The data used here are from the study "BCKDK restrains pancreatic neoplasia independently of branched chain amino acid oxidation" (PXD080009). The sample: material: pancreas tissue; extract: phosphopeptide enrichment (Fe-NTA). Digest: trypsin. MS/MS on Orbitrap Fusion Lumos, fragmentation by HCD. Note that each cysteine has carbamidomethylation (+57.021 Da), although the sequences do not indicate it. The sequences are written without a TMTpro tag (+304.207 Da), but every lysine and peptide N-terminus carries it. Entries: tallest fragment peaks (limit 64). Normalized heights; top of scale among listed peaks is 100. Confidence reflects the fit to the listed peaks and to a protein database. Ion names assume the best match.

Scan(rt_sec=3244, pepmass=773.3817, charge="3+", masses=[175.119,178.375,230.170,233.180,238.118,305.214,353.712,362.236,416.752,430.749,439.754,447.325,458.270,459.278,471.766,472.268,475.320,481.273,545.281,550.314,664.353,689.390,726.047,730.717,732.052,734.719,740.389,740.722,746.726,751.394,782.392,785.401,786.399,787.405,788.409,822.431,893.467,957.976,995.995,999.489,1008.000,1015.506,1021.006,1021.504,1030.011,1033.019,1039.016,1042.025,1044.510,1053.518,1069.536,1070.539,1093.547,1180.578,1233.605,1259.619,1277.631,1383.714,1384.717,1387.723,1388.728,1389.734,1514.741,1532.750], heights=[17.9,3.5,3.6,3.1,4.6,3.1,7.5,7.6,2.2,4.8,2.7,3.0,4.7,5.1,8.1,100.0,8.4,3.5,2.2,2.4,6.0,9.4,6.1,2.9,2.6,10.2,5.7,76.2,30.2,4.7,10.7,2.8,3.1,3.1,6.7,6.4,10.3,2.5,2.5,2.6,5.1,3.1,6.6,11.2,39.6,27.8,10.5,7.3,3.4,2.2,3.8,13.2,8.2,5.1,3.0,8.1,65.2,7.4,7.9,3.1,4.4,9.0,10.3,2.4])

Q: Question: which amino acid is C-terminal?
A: The residue is arginine (R).

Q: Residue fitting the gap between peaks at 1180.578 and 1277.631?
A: The difference is 97.053, which corresponds to proline (P), residue mass 97.053.

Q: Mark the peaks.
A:
b7-H3PO4^2: 472.268
prec-H3PO4^3: 740.722
y13: 1277.631
y1: 175.119
y16-H3PO4: 1514.741
y9: 893.467
b4-NH3: 689.390
y11: 1093.547
y13-H2O: 1259.619
b1: 362.236
b4^2: 353.712
y8: 822.431
y12: 1180.578
b6^2: 430.749
y4-H2O: 458.270
y7: 751.394
cleaved tag: 305.214
b3: 550.314

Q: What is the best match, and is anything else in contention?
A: GTSRPGT(+79.97)PSAEAASTSSTLR
Match confidence: almost certain

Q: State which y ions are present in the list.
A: y1, y7, y8, y9, y11, y12 and y13.

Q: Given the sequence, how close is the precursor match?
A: Error in ppm: -0.1 (calculated m/z 773.3818).